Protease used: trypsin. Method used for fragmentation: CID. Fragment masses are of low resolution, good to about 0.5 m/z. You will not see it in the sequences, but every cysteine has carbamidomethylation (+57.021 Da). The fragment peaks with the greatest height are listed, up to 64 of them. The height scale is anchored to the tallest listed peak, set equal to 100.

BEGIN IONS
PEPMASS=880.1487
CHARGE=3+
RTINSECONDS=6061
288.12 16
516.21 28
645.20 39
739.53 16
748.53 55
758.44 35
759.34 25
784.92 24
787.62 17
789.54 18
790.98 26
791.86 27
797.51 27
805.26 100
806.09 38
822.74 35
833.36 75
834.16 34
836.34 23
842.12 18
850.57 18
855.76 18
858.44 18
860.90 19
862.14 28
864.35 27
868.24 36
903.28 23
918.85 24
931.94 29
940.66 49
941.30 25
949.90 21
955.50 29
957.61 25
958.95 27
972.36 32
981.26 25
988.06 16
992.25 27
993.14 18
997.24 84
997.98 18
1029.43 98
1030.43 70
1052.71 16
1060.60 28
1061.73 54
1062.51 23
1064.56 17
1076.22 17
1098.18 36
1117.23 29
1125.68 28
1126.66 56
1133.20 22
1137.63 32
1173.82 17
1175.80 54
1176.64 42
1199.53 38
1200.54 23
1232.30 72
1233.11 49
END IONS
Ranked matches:
1. LQQHGIPVFIFSAGIGDVLEEVIR isolated at M+1 - fairly confident
Mods: none
Chemical formula: C122H193N31O34
Measured neutral mass: 2637.424 Da (M+1 peak)
Residues whose order the peaks leave open: Q2-I6, P7-A13, D17-V18, E21-V22
Fragment annotation:
| m/z | ion |
|---|---|
| 288.12 | y2 |
| 516.21 | y4 |
| 645.20 | y5 |
| 758.44 | y6 |
| 972.36 | y8 |
| 1029.43 | y9 |
| 1199.53 | y11 |
| 981.26 | y18(2+) |
| 842.12 | y23(3+) |
| 748.53 | b14(2+) |
| 805.26 | b15(2+) |
| 833.36 | b16(2+) |
| 940.66 | b18(2+) |
| 997.24 | b19(2+) |
| 1061.73 | b20(2+) |
| 1175.80 | b22(2+) |
| 1232.30 | b23(2+) |
| 739.53 | b14-18(2+) |
| 988.06 | b19-18(2+) |
| 1030.43 | y9 13C |
| 1200.54 | y11 13C |